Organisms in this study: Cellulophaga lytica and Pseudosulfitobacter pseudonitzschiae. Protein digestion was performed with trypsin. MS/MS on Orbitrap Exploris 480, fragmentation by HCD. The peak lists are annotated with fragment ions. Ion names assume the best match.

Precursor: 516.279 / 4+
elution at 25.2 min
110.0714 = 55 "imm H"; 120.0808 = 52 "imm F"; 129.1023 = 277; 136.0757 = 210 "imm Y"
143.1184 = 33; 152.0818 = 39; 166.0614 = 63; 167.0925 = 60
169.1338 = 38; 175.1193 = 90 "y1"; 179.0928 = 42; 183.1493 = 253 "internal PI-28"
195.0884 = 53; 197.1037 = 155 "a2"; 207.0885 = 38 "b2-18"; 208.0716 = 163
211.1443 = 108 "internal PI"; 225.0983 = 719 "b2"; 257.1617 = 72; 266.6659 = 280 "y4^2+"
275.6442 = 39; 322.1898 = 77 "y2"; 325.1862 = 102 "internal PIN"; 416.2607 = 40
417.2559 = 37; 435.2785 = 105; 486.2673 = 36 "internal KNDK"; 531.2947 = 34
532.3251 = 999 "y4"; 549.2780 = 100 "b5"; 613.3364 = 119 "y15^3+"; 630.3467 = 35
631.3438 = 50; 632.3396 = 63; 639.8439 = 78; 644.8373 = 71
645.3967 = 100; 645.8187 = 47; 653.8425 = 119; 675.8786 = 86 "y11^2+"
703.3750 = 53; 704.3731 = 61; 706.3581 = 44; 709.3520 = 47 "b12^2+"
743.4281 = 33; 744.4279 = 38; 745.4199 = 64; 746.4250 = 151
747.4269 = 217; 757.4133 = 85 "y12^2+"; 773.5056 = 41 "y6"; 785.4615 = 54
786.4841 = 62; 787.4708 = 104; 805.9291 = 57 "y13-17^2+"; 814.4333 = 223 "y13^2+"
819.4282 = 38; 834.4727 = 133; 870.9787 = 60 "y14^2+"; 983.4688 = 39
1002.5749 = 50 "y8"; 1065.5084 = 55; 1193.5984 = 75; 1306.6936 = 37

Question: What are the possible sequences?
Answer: SHPINYGYKNDKLPLFR [99%]